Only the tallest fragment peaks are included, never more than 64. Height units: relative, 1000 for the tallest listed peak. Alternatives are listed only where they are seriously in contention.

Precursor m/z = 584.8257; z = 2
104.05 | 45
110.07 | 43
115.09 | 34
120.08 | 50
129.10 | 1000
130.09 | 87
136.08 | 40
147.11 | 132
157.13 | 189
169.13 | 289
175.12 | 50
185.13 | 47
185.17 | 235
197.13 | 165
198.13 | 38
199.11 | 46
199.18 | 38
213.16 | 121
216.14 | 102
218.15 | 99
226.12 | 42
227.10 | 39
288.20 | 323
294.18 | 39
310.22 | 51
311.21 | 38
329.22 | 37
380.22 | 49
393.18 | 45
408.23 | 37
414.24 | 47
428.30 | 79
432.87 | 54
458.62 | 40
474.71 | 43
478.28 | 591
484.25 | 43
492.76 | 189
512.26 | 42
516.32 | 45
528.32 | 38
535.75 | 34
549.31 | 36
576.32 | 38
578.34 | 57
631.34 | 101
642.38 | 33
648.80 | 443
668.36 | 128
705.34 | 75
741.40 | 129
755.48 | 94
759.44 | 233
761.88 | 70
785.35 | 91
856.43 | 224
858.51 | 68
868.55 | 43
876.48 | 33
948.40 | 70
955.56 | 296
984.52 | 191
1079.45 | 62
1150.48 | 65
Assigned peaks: 129.10 = y1-H2O; 856.43 = y7; 984.52 = y8; 157.13 = a2; 492.76 = y8++; 147.11 = y1; 741.40 = y6; 130.09 = y1-NH3; 578.34 = y5; 120.08 = F immonium; 185.13 = b2; 484.25 = y8-NH3++; 136.08 = Y immonium; 294.18 = y2; 408.23 = y3; 549.31 = y9++
Proposed sequence: AIKDYGLNFK, probability 99%
Modified residues: none; Formula: C55H85N13O15; Share of listed intensity explained: 34%; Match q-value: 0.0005; From protein: Substrate binding domain of ABC-type glycine betaine transport system (DEACI_1259, A0A8S0XB02); Neutral mass: 1167.637 Da; Order not fixed by the main ion series: G6-L7
Apparently also in the isolation window: LVPVKDLDLR [z=2] - 175.12 = y1; 213.16 = b2; 288.20 = y2; 310.22 = b3; 516.32 = y4; 631.34 = y5; 759.44 = y6; 858.51 = y7; 955.56 = y8

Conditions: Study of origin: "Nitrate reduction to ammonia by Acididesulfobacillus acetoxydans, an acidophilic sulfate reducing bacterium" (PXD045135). The sample analysed here came from Acididesulfobacillus acetoxydans. The sample: strain: DSM 29876; material: cells; medium: anoxic basal medium with glycerol and yeast extract; time: mid-exponential phase; treatment: sulfate as electron acceptor (20 mM sulfate). Protease for the digest: trypsin. For these measurements the instrument was Orbitrap Exploris 480 and fragmentation was done by HCD.